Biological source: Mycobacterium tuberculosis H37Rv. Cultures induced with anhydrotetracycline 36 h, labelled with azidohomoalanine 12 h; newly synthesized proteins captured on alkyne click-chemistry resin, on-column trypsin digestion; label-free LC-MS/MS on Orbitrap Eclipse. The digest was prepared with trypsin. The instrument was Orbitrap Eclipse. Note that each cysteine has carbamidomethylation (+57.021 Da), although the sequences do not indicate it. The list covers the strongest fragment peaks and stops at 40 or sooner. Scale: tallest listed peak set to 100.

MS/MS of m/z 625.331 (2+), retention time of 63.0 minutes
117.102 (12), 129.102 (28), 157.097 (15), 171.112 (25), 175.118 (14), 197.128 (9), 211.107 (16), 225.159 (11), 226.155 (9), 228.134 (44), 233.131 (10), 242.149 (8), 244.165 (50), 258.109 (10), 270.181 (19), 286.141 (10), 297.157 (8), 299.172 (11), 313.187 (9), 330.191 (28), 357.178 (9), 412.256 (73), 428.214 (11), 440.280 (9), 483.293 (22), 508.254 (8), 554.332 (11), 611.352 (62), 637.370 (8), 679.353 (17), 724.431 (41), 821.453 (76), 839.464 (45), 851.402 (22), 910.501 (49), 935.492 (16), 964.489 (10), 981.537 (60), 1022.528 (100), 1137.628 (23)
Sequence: VQSNPSTFLTR - high
Chemical formula: C54H88N16O18
Share of listed intensity explained: 28%
Cleavages seen: 5 of 10
Precursor neutral mass: 1248.647 Da
Order not fixed by the main ion series: V1-Q2, P5-S6, T7-T10
What each peak is: y1+ = 175.12, b2-NH3+ = 211.11, b2+ = 228.13, b3-H2O+ = 297.16, b5-H2O+ = 508.25, y5+ = 637.37, y7+ = 821.45, y8+ = 935.49, y9+ = 1022.53
Apparently also in the isolation window: GVEIGDGFQTAR, charge 2, m/z 625.31; its peaks: b2+ = 157.10, b3+ = 286.14, y6+ = 679.35, y8+ = 851.40, y9+ = 964.49